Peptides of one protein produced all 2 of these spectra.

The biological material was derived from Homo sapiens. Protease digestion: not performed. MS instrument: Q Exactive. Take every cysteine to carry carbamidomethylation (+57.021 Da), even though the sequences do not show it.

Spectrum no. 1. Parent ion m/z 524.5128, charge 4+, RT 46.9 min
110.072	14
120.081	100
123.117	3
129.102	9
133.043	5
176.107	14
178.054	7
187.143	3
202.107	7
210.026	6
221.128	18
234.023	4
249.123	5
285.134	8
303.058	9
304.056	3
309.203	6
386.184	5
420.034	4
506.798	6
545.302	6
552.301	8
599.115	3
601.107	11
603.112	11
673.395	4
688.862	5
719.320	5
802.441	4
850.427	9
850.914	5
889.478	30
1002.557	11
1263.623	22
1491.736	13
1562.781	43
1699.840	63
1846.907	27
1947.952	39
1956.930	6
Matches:
  FTFHADICTLSEKERQI	99%
Matched peaks: [(120.081, "immonium F"), (1699.840, "y14"), (1562.781, "y13"), (1947.952, "y16"), (889.478, "y7"), (1846.907, "y15"), (1263.623, "y10"), (221.128, "a2"), (110.072, "immonium H"), (1491.736, "y12"), (1002.557, "y8"), (850.427, "y14 2+"), (285.134, "internal-FH"), (552.301, "y9 2+"), (545.302, "y4"), (133.043, "immonium C(cam)"), (386.184, "internal-TFH"), (719.320, "b6"), (249.123, "b2"), (688.862, "y11 2+"), (673.395, "y5"), (802.441, "y6")]

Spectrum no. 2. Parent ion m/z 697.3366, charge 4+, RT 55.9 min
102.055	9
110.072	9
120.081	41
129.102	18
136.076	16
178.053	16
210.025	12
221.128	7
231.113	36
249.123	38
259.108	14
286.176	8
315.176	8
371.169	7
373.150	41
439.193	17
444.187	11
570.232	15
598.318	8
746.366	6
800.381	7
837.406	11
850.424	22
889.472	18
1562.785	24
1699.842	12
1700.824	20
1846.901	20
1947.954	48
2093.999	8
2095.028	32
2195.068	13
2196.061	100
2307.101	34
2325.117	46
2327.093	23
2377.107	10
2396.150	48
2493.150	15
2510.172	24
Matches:
  EFNAETFTFHADICTLSEKERQI	90%
Matched peaks: [(2196.061, "y18"), (1947.954, "y16"), (2396.150, "y20"), (2325.117, "y19"), (373.150, "b3-H2O"), (120.081, "immonium F"), (249.123, "a2"), (2307.101, "y19-H2O"), (2095.028, "y17"), (1562.785, "y13"), (2510.172, "y21"), (850.424, "y14 2+"), (1846.901, "y15"), (889.472, "y7"), (2493.150, "y21-NH3"), (259.108, "b2-H2O"), (1699.842, "y14"), (837.406, "y21 3+"), (444.187, "b4-H2O"), (110.072, "immonium H"), (102.055, "a1"), (746.366, "y12 2+")]

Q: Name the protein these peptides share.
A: Albumin (ALB, P02768).

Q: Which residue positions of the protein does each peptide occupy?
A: EFNAETFTFHADICTLSEKERQI (525-547), FTFHADICTLSEKERQI (531-547).

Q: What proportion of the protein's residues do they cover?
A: Sequence coverage: 23/609 residues, 4%.